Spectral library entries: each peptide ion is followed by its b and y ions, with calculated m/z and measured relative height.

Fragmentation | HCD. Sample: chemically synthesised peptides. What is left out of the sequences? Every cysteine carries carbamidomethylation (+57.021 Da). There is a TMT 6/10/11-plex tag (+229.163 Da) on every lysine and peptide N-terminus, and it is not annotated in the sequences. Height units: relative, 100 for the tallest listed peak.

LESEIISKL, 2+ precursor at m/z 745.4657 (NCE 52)
productMz=343.2543 abundance=95 id=b1
productMz=472.2969 abundance=84 id=b2
productMz=489.3598 abundance=10 id=y2
productMz=559.3289 abundance=55 id=b3
productMz=576.3918 abundance=21 id=y3
productMz=688.3715 abundance=100 id=b4
productMz=689.4759 abundance=5 id=y4
productMz=801.4556 abundance=16 id=b5
productMz=914.5396 abundance=2 id=b6
productMz=1001.5717 abundance=1 id=b7

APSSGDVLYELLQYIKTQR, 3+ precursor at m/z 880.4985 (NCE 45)
productMz=175.1190 abundance=17 id=y1
productMz=301.2073 abundance=48 id=b1
productMz=303.1775 abundance=5 id=y2
productMz=398.2601 abundance=2 id=b2
productMz=404.2252 abundance=8 id=y3
productMz=485.2921 abundance=8 id=b3
productMz=572.3242 abundance=5 id=b4
productMz=583.3481 abundance=2 id=y7²⁺
productMz=629.3456 abundance=9 id=b5
productMz=744.3726 abundance=100 id=b6
productMz=761.4831 abundance=6 id=y4
productMz=843.4410 abundance=43 id=b7
productMz=874.5671 abundance=5 id=y5
productMz=956.5250 abundance=24 id=b8
productMz=1037.6305 abundance=8 id=y6
productMz=1119.5884 abundance=3 id=b9
productMz=1121.6177 abundance=3 id=y17²⁺
productMz=1165.6891 abundance=8 id=y7
productMz=1248.6310 abundance=4 id=b10
productMz=1278.7732 abundance=8 id=y8
productMz=1391.8572 abundance=3 id=y9

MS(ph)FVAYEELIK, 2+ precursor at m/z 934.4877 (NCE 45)
productMz=361.2107 abundance=56 id=b1
productMz=376.2757 abundance=100 id=y1
productMz=489.3598 abundance=38 id=y2
productMz=528.2090 abundance=4 id=b2
productMz=602.4438 abundance=23 id=y3
productMz=731.4865 abundance=13 id=y4
productMz=774.3459 abundance=6 id=b4
productMz=845.3830 abundance=4 id=b5
productMz=860.5291 abundance=8 id=y5
productMz=1023.5924 abundance=8 id=y6
productMz=1094.6295 abundance=7 id=y7
productMz=1193.6979 abundance=2 id=y8

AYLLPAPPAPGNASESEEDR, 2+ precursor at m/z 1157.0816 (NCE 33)
productMz=175.1190 abundance=8 id=y1
productMz=290.1459 abundance=3 id=y2
productMz=301.2073 abundance=14 id=b1
productMz=464.2707 abundance=34 id=b2
productMz=577.3547 abundance=74 id=b3
productMz=635.2631 abundance=7 id=y5
productMz=690.4388 abundance=100 id=b4
productMz=728.3210 abundance=18 id=y14²⁺
productMz=787.4915 abundance=7 id=b5
productMz=858.5287 abundance=34 id=b6
productMz=1123.6713 abundance=3 id=b9
productMz=1190.4919 abundance=10 id=y11
productMz=1261.5292 abundance=4 id=y12
productMz=1358.5819 abundance=7 id=y13
productMz=1455.6346 abundance=33 id=y14
productMz=1526.6718 abundance=4 id=y15
productMz=1623.7245 abundance=45 id=y16
productMz=1736.8086 abundance=5 id=y17